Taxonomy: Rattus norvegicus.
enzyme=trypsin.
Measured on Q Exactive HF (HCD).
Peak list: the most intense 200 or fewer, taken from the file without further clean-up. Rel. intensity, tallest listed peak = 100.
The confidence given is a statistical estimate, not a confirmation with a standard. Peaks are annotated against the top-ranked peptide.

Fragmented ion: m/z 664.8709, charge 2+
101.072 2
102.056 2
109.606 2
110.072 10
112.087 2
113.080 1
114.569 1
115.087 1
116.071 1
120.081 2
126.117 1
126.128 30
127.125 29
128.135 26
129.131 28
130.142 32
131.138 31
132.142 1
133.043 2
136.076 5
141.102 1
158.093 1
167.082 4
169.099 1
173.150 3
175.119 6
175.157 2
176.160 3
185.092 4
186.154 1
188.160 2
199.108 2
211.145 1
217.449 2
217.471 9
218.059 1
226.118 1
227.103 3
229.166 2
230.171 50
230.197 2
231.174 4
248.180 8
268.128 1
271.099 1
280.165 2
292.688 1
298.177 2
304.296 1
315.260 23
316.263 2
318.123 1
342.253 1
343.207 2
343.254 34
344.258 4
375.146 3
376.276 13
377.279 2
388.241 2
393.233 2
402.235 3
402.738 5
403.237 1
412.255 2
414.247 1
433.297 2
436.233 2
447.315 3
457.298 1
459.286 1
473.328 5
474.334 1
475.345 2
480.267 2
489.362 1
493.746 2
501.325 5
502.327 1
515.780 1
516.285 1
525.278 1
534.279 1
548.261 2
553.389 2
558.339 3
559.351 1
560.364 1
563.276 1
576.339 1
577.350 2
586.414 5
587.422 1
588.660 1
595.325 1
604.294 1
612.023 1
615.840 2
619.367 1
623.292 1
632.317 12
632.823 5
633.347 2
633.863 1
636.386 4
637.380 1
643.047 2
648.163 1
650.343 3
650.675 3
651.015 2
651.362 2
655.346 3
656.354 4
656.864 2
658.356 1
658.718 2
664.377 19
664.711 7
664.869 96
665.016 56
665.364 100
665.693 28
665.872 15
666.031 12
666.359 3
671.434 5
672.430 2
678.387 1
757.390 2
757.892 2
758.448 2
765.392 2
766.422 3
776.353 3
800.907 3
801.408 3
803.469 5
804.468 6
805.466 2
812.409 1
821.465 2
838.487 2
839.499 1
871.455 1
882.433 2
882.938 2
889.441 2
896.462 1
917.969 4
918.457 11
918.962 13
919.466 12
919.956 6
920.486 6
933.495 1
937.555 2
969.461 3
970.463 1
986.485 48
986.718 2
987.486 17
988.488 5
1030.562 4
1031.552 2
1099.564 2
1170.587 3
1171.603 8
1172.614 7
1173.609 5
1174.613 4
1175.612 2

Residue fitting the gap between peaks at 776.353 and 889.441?
The two peaks differ by 113.088; this matches leucine or isoleucine (L/I), residue mass 113.084.

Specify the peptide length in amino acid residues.
Peptide length = 10 residues.

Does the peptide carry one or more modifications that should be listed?
Yes, it carries a TMT 6/10/11-plex tag on the N-terminus and carbamidomethylation on C9.

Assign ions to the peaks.
p^2 at 664.869, cleaved tag at 230.171, y9 at 986.485, b1 at 343.254, reporter at 130.142, reporter at 131.138, reporter at 126.128, reporter at 127.125, reporter at 129.131, reporter at 128.135, a1 at 315.260, y9 M+1 at 987.486, y1 at 175.119, y9 M+2 at 988.488, p-17^2 at 656.354, b1 M+1 at 344.258, cleaved tag M+1 at 231.174, y9-17 at 969.461, y7 at 776.353, y3-17 at 375.146, y9^2 at 493.746, y8 at 889.441, b6-17 at 821.465, b7 at 937.555, a1 M+1 at 316.263, imm R-17 at 112.087, b6 at 838.487, imm C(cam) at 133.043, b3 at 553.389, y5 at 548.261, reporter M+1 at 132.142, y1-17 at 158.093, y9-17 M+1 at 970.463, internal-PLNNGV at 595.325, y2-17 at 318.123, reporter at 126.117

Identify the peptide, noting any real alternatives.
{"(tmt)-IPLNNGVGC(cam)R": "99%"}

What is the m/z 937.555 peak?
m/z 937.555, ion b7, the first 7 residues (IPLNNGV), charge 1+.

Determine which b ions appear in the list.
b1, b3, b6 and b7.

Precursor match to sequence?
The error is +2.9 ppm relative to the theoretical m/z of 664.8689.

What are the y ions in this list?
y1, y5, y7, y8 and y9.